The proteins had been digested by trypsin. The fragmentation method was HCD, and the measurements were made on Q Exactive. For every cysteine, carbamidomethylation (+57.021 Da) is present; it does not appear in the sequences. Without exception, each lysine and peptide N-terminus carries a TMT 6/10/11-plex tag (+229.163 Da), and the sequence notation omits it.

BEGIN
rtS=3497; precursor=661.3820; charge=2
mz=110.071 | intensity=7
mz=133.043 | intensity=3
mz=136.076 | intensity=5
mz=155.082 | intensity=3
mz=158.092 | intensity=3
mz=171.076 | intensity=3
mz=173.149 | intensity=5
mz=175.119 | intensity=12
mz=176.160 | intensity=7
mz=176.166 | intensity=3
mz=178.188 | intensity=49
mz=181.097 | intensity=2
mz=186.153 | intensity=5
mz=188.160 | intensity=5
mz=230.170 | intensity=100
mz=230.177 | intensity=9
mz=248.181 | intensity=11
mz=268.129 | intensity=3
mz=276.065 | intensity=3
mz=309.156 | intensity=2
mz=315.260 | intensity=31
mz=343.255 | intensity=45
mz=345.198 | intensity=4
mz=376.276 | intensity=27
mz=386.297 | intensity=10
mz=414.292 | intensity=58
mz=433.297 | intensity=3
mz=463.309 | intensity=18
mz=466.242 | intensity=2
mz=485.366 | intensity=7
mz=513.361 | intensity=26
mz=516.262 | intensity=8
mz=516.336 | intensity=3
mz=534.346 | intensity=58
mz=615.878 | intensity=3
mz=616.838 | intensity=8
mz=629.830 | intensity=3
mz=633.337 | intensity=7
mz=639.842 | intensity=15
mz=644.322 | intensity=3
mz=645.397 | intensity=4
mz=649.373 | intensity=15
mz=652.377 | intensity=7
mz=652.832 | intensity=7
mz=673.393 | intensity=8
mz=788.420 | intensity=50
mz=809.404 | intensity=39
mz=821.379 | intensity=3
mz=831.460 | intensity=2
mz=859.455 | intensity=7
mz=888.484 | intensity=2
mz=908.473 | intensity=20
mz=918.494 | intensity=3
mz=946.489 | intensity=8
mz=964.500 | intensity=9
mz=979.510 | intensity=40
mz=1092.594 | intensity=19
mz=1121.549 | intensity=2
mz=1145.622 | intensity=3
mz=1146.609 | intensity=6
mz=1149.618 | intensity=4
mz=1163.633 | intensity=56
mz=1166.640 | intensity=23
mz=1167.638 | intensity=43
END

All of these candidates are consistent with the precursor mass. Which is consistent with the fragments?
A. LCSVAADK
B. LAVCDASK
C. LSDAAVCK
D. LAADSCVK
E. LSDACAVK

Choose B, LAVCDASK. Ion types: b and y; matched: 5 for A, 14 for B, 4 for C, 6 for D and 4 for E.

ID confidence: 0.99
Interpreted peaks: immonium C(cam) at 133.043 | whole tag at 230.170 | int. CD at 276.065 | a1 at 315.260 | b1 at 343.255 | y1 at 376.276 | a2 at 386.297 | b2 at 414.292 | y2 at 463.309 | a3 at 485.366 | b3 at 513.361 | y3-H2O at 516.336 | y3 at 534.346 | a4 at 645.397 | y4 at 649.373 | p-H2O++ at 652.377 | b4 at 673.393 | b5 at 788.420 | y5 at 809.404 | a6 at 831.460 | b6 at 859.455 | y6 at 908.473 | a7 at 918.494 | b7 at 946.489 | y7 at 979.510